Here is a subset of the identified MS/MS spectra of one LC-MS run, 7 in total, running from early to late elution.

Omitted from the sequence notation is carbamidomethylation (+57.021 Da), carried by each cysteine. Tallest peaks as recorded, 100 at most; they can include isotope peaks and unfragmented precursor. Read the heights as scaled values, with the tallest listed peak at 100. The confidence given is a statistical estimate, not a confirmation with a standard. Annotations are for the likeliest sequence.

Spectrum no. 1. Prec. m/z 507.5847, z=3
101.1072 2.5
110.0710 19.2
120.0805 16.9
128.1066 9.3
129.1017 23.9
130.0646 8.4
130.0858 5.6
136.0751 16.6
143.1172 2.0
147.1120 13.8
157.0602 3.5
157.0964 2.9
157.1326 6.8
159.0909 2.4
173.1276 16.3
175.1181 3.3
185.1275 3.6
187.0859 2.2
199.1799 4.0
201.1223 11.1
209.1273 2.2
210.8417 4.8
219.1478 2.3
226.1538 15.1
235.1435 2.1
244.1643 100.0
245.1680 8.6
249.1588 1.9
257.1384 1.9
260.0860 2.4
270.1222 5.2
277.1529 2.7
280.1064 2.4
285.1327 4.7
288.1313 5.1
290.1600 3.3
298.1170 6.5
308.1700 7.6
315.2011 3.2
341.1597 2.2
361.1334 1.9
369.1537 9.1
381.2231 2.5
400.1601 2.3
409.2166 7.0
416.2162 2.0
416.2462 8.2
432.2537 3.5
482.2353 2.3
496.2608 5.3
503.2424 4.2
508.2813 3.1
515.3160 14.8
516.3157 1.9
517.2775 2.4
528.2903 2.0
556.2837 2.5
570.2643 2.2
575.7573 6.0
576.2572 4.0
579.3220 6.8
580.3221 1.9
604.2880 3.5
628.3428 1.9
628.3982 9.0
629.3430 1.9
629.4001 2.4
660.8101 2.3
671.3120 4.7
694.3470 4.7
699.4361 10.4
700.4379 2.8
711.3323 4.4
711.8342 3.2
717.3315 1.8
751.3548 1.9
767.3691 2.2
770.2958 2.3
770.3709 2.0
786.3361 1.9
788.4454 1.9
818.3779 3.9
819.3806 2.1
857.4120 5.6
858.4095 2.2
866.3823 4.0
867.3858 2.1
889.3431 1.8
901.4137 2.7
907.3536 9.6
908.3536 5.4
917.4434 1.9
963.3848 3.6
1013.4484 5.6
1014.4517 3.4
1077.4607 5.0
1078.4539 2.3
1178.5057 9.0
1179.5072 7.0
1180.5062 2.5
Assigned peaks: 101.1072: Imm-K; 110.0710: Imm-H; 120.0805: Imm-F; 129.1017: y1-H2O; 130.0858: y1-NH3; 147.1120: y1; 173.1276: a2; 201.1223: b2; 226.1538: y2-H2O; 244.1643: y2; 245.1680: y2 isotope; 260.0860: int(SGD); 308.1700: int(GIH); 361.1334: int(TSGD); 400.1601: int(HFD); 409.2166: int(TGIH); 416.2162: y4; 503.2424: y5; 575.7573: y10++; 576.2572: y10++ isotope; 604.2880: y6; 660.8101: y12++; 711.3323: y13++; 711.8342: y13++ isotope; 751.3548: y7; 770.3709: b7; 866.3823: y8; 867.3858: y8 isotope; 917.4434: b8; 1013.4484: y9; 1014.4517: y9 isotope
Best match: VTGIHFDFTSGDPK, probability 99%
Elemental formula: C69H101N17O22

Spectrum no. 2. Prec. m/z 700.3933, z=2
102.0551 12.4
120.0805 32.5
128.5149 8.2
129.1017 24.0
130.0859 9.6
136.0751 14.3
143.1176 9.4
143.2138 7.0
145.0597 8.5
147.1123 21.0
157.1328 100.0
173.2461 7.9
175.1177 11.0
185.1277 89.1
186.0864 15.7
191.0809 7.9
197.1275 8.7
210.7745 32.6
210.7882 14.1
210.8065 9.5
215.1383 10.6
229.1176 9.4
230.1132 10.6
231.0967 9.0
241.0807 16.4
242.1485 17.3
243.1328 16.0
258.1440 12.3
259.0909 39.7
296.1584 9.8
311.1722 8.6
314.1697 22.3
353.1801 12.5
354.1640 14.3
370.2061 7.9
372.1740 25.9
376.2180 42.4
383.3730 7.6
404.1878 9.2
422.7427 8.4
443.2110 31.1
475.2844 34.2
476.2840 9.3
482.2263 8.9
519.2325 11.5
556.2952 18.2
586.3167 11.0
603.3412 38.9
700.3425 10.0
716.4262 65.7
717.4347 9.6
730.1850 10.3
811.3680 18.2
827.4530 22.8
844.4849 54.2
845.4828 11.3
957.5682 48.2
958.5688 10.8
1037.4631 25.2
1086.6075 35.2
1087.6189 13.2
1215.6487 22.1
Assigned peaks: 102.0551: Imm-E; 129.1017: y1-H2O; 130.0859: y1-NH3; 147.1123: y1; 157.1328: a2; 185.1277: b2; 215.1383: int(LE-CO); 230.1132: int(TQ); 231.0967: int(EE-CO); 241.0807: int(EE-H2O); 242.1485: int(LQ); 243.1328: int(LE); 258.1440: y2-NH3; 259.0909: int(EE); 296.1584: b3-H2O; 314.1697: b3; 354.1640: int(LEE-H2O); 370.2061: int(QLQ); 372.1740: int(LEE); 376.2180: y3; 422.7427: y7++; 443.2110: b4; 475.2844: y4; 476.2840: y4 isotope; 556.2952: b5; 586.3167: y5-NH3; 603.3412: y5; 716.4262: y6; 717.4347: y6 isotope; 827.4530: y7-NH3; 844.4849: y7; 845.4828: y7 isotope; 957.5682: y8; 958.5688: y8 isotope; 1086.6075: y9; 1087.6189: y9 isotope; 1215.6487: y10
Best match: ALEELQLQVTQK, probability 99%
Elemental formula: C61H106N16O21

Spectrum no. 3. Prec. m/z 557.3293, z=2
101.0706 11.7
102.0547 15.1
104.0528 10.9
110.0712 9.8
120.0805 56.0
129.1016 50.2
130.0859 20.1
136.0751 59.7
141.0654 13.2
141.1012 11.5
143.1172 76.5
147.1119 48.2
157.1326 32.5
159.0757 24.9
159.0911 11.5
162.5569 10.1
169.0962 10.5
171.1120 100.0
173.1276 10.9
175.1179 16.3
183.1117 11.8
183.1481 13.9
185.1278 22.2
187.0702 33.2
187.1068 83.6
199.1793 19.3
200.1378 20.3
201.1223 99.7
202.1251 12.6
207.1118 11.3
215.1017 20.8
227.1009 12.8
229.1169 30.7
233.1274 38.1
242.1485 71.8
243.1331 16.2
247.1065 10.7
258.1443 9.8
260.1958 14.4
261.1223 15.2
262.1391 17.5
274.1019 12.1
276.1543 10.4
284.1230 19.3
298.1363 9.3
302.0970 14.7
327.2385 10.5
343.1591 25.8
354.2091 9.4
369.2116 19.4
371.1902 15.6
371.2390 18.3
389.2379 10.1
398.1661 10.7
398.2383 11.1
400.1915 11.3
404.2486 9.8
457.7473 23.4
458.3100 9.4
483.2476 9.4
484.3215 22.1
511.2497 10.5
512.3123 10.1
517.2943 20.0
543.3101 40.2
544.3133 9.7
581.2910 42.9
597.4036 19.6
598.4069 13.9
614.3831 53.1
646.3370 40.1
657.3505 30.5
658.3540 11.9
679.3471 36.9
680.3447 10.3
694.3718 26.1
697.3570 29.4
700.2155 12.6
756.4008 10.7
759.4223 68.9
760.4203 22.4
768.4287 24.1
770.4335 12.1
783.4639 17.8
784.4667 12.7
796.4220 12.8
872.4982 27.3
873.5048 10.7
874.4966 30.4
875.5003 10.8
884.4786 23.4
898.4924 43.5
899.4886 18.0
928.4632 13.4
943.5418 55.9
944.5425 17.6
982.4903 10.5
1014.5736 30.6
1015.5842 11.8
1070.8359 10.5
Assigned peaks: 101.0706: Imm-Q; 102.0547: Imm-E; 129.1016: y1-H2O; 130.0859: y1-NH3; 143.1172: a2; 147.1119: y1; 171.1120: b2; 242.1485: b3; 258.1443: y2-H2O; 276.1543: y2; 371.1902: int(IEQ); 389.2379: y3; 517.2943: y4; 646.3370: y5; 759.4223: y6; 760.4203: y6 isotope; 872.4982: y7; 873.5048: y7 isotope; 943.5418: y8; 944.5425: y8 isotope; 1014.5736: y9; 1015.5842: y9 isotope
Best match: VAAIIEQLEK, probability 99%
Elemental formula: C50H88N12O16

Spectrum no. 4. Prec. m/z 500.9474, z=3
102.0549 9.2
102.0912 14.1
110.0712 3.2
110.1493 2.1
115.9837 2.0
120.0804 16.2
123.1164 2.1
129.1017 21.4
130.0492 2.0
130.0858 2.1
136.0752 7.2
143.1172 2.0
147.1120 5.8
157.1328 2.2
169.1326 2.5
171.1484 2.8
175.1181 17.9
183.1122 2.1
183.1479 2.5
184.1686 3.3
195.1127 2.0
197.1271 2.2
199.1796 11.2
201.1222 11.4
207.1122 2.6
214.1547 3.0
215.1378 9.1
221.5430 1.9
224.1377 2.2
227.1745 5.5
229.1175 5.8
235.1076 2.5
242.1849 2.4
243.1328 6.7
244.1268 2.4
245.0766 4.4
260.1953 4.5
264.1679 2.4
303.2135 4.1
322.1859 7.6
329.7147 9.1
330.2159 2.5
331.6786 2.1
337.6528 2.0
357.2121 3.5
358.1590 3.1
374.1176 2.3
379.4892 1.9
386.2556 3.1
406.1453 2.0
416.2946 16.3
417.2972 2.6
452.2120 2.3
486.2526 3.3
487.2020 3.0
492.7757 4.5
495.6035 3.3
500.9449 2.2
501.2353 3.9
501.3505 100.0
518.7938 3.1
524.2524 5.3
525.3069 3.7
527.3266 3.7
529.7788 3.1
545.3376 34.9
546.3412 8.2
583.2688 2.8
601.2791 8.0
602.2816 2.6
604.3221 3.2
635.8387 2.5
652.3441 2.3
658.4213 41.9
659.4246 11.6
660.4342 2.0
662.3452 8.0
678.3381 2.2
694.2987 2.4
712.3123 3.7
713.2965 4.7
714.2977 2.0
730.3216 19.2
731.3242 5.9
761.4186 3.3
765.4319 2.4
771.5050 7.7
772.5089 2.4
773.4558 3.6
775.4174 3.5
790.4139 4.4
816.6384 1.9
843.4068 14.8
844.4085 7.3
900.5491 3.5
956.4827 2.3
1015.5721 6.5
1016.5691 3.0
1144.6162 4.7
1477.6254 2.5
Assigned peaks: 102.0549: a1; 175.1181: y1; 215.1378: a2; 243.1328: b2; 264.1679: y4-H2O++; 329.7147: y5++; 330.2159: y5++ isotope; 357.2121: int(VGTV); 358.1590: int(LED); 416.2946: y3; 417.2972: y3 isotope; 487.2020: b4; 500.9449: precursor+++; 527.3266: y4-H2O; 545.3376: y4; 546.3412: y4 isotope; 658.4213: y5; 659.4246: y5 isotope; 660.4342: y5 2nd isotope; 843.4068: b8; 844.4085: b8 isotope; 956.4827: b9
Best match: ELEDVGTVIEKIR, probability 99%
Elemental formula: C65H113N17O23

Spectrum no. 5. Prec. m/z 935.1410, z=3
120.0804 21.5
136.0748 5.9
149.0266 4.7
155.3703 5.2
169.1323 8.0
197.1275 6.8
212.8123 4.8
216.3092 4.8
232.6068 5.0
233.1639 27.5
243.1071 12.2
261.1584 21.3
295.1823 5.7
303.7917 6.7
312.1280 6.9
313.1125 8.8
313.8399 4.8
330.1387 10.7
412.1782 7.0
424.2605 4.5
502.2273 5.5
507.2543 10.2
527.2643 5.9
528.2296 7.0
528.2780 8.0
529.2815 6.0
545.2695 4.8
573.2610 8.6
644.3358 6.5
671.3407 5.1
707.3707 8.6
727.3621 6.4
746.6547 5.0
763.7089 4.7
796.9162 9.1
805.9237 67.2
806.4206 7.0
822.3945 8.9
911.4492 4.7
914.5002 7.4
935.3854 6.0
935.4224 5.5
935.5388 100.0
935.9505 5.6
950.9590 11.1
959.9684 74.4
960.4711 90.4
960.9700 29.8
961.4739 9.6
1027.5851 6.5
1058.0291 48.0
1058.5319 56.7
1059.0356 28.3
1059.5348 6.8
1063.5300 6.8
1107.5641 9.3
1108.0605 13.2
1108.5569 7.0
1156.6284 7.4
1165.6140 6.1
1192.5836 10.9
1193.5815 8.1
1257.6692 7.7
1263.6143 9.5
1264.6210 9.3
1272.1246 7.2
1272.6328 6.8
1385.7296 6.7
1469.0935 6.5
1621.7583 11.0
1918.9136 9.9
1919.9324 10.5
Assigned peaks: 120.0804: Imm-F; 169.1323: int(VP-CO); 197.1275: int(VP); 233.1639: a2; 243.1071: int(NGA); 261.1584: b2; 330.1387: int(SNGA); 502.2273: b5-NH3; 507.2543: y4; 528.2296: int(PSIDD); 573.2610: b6-NH3; 671.3407: b7-H2O; 707.3707: y6; 822.3945: y7; 911.4492: y16++; 950.9590: y17-H2O++; 959.9684: y17++; 960.4711: y17++ isotope; 960.9700: y17++ 2nd isotope; 961.4739: y17++ 3rd isotope; 1058.0291: y19++; 1058.5319: y19++ isotope; 1059.0356: y19++ 2nd isotope; 1059.5348: y19++ 3rd isotope; 1063.5300: y9; 1107.5641: y20++; 1108.0605: y20++ isotope; 1108.5569: y20++ 2nd isotope; 1165.6140: b12-NH3; 1192.5836: y10; 1193.5815: y10 isotope; 1263.6143: y11; 1264.6210: y11 isotope; 1272.1246: y24++; 1272.6328: y24++ isotope; 1621.7583: y14; 1918.9136: y17; 1919.9324: y17 isotope
Best match: FLSNGAVPVPSIDDKAELQDSISCLK, probability 90%
Elemental formula: C122H199N31O42S
Likely interfering peptide: FLPGAGATEIELANQIAR (2+, m/z 936.00): 914.5002: y8; 1027.5851: y9; 1156.6284: y10; 1257.6692: y11; 1385.7296: y13

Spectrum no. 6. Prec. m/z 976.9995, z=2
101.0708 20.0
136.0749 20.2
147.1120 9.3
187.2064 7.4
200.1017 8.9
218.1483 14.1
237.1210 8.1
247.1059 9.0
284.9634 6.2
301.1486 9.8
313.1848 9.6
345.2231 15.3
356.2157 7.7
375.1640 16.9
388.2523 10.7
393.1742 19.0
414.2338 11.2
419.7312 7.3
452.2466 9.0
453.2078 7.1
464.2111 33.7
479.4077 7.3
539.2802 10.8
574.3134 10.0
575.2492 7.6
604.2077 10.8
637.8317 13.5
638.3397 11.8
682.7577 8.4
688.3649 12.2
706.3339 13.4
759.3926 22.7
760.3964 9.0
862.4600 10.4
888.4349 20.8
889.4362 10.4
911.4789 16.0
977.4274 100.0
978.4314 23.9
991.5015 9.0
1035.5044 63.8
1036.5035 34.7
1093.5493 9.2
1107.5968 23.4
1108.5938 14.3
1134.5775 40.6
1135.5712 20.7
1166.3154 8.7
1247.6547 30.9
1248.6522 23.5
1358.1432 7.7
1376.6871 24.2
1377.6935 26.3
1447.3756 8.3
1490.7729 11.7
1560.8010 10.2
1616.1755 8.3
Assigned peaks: 101.0708: Imm-Q; 136.0749: Imm-Y; 147.1120: y1; 200.1017: int(QA); 218.1483: y2; 237.1210: a2; 247.1059: b2-H2O; 301.1486: int(TQA); 313.1848: int(QAL); 356.2157: int(LEL); 375.1640: b3-H2O; 388.2523: y4; 393.1742: b3; 414.2338: int(TQAL); 464.2111: b4; 574.3134: y6; 688.3649: y7; 706.3339: b6; 759.3926: y8; 760.3964: y8 isotope; 888.4349: y9; 889.4362: y9 isotope; 1035.5044: y10; 1036.5035: y10 isotope; 1134.5775: y11; 1135.5712: y11 isotope; 1247.6547: y12; 1248.6522: y12 isotope; 1376.6871: y13; 1377.6935: y13 isotope; 1560.8010: y15
Best match: YTQALELVFEANGEAVAK, probability 99%
Elemental formula: C88H137N21O29

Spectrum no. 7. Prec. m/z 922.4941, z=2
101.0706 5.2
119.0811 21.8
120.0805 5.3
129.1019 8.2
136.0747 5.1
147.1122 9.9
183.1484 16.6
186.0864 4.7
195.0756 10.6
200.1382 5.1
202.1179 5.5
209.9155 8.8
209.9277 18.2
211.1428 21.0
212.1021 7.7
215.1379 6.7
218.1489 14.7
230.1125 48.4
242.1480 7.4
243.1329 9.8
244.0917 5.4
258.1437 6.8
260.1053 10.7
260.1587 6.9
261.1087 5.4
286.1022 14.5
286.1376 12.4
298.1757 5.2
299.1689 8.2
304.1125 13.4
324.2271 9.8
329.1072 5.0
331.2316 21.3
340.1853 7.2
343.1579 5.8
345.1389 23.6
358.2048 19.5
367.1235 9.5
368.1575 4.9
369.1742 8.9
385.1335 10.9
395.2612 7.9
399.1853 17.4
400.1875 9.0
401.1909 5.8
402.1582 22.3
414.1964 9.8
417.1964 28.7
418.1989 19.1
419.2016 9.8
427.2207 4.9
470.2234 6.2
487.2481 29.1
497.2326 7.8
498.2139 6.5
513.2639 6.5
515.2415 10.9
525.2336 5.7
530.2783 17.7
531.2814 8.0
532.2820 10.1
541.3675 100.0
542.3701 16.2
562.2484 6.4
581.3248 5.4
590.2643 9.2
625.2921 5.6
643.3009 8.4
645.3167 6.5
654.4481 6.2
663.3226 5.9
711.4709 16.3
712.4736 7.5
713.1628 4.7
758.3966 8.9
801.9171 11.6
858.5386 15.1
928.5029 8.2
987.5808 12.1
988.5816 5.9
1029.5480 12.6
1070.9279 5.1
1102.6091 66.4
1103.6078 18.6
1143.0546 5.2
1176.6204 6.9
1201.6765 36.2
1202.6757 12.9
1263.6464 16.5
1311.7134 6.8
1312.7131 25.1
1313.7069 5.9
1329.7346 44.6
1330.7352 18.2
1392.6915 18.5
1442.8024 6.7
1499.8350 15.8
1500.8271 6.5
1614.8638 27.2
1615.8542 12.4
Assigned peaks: 101.0706: Imm-Q; 120.0805: Imm-F; 129.1019: y1-H2O; 147.1122: y1; 183.1484: int(LP-CO); 200.1382: y2-H2O; 202.1179: a2; 211.1428: int(LP); 212.1021: b2-H2O; 218.1489: y2; 230.1125: b2; 242.1480: int(IQ); 244.0917: int(QD); 286.1376: int(DGI); 299.1689: int(GIQ); 324.2271: int(LPI); 331.2316: y3; 343.1579: int(QVD); 345.1389: b3; 385.1335: b4-NH3; 395.2612: int(PILA); 402.1582: b4; 414.1964: int(QDGI); 487.2481: a5; 497.2326: b5-H2O; 498.2139: b5-NH3; 515.2415: b5; 541.3675: y5; 542.3701: y5 isotope; 625.2921: b6-H2O; 643.3009: b6; 654.4481: y6; 711.4709: y7; 712.4736: y7 isotope; 858.5386: y8; 987.5808: y9; 988.5816: y9 isotope; 1102.6091: y10; 1103.6078: y10 isotope; 1201.6765: y11; 1202.6757: y11 isotope; 1311.7134: y12-H2O; 1312.7131: y12-NH3; 1313.7069: y12-NH3 isotope; 1329.7346: y12; 1330.7352: y12 isotope; 1499.8350: y14; 1500.8271: y14 isotope; 1614.8638: y15; 1615.8542: y15 isotope
Best match: TQDGIQVDEFGLPILAK, probability 99%
Elemental formula: C83H134N20O27

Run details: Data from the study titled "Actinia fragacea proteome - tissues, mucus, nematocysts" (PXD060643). The sample analysed here came from Actinia fragacea. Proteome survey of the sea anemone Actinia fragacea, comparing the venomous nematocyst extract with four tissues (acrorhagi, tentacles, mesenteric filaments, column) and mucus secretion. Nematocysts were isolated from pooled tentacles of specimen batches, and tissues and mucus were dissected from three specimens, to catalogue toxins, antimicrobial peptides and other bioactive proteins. Sample details: extract: SDT buffer protein extract, trypsin digest. Protease: trypsin. MS instrument: Q Exactive HF.